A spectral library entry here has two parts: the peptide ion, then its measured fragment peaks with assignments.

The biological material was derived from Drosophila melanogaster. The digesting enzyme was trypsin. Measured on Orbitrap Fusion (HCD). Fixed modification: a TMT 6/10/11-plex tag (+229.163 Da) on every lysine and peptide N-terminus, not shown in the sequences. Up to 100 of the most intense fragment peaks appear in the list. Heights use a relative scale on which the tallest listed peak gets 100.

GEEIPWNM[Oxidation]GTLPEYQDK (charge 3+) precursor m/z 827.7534
120.0809|6
136.0758|10 [imm(Y)]
156.0769|3
169.1337|2
173.1496|4
175.1190|14
175.1565|3
176.1598|5
181.0609|3
186.1530|4
188.1597|5
197.1285|4
198.0872|3
199.1078|12 [int PE-CO]
205.0642|4 [int M[Oxidation]G]
213.0871|3
217.0819|3
226.1186|5
227.1026|16 [int PE]
229.1669|3
230.1702|92 [intact tag]
241.0819|3 [int EE-H2O]
245.0767|3
248.1807|16
256.1443|5 [int PW-CO]
256.1654|2
259.0925|3 [int EE]
262.0855|7 [int NM[Oxidation]]
262.1837|4
273.2122|5
274.1872|2
284.1392|6 [int PW]
287.0874|3
287.1914|3 [b1+]
288.1012|5
288.2029|8
301.2072|4
301.2437|3
315.2592|8
329.2384|3
330.2700|3
343.2541|13
344.2124|2
345.1974|3
358.2281|3
359.2127|5
367.2289|3
376.2755|80 [y1+]
388.2389|3 [a2+]
390.1656|3 [int PEY]
398.1820|12 [int PWN]
400.2755|2
402.1438|5
416.1300|2
416.2346|9 [b2+]
429.7200|3
456.3378|3
458.2811|3
464.2703|5
473.3282|3
475.3440|9
489.3601|3
491.3026|19 [y2+]
504.7633|5 [y6++]
505.3184|3
517.2817|14 [a3+]
545.2189|3 [int PWNM[Oxidation]]
545.2768|77 [b3+]
560.3610|2
569.7906|3
584.3961|4
593.3134|3
601.7888|4
602.3341|5 [y3-NH3+]
606.3848|5
619.3615|17 [y3+]
630.3660|22 [a4+]
631.3049|3
639.8192|2
658.3611|100 [b4+]
668.2495|3
685.2768|6
685.4454|4
735.4264|4
755.4131|8 [b5+]
756.4804|5
774.3477|4
776.3527|2
782.4250|25 [y4+]
796.4319|3
862.4099|3
893.4561|3 [y5-H2O+]
911.4680|9 [y5+]
913.5009|8 [a6+]
941.4930|12 [b6+]
958.5259|3
1008.5202|59 [y6+]
1043.5928|3
1055.5364|10 [b7+]
1121.6053|5 [y7+]
Probability: 0.99